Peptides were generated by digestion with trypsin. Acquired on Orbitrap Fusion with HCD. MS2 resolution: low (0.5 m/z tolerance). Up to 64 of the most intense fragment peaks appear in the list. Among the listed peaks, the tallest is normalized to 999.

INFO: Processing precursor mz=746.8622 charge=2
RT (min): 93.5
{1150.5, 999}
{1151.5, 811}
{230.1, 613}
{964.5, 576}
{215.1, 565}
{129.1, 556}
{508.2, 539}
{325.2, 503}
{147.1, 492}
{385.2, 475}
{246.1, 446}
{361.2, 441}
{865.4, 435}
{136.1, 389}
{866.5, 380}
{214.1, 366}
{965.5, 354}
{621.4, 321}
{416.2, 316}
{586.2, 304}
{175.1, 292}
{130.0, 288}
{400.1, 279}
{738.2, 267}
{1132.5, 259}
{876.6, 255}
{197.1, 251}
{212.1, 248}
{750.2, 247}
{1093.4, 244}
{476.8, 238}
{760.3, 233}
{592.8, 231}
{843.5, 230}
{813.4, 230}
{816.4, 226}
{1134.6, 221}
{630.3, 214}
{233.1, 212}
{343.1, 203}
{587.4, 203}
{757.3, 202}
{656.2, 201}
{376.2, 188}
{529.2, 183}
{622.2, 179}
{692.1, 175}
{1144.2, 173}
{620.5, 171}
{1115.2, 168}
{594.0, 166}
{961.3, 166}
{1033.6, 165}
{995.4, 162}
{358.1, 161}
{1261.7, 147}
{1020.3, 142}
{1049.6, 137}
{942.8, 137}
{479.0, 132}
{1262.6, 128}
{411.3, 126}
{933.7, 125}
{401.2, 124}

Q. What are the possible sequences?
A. (ac)-ATQGEVDELFDVK (near certain, 99%)

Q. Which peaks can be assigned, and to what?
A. y1 147.1; y2 246.1; y3 361.2; y4 508.2; y5 621.4; y6 750.2; y7 865.4; y8 964.5; y9 1093.4; y10 1150.5; b2 215.1; b3 343.1; b4 400.1; b5 529.2; y1-H2O 129.1; b2-H2O 197.1; b3-H2O 325.2; b10 or y10-H2O 1132.5; y8 iso1 965.5; y10 iso1 1151.5

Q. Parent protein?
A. Coatomer subunit epsilon (cope.S, Q6GR46), residues 2 to 14.

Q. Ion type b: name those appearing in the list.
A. b2, b3, b4 and b5.

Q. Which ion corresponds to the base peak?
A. At m/z 1150.5: y10, corresponding to the last 10 residues (GEVDELFDVK), charge 1+.

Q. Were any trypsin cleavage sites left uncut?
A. None present.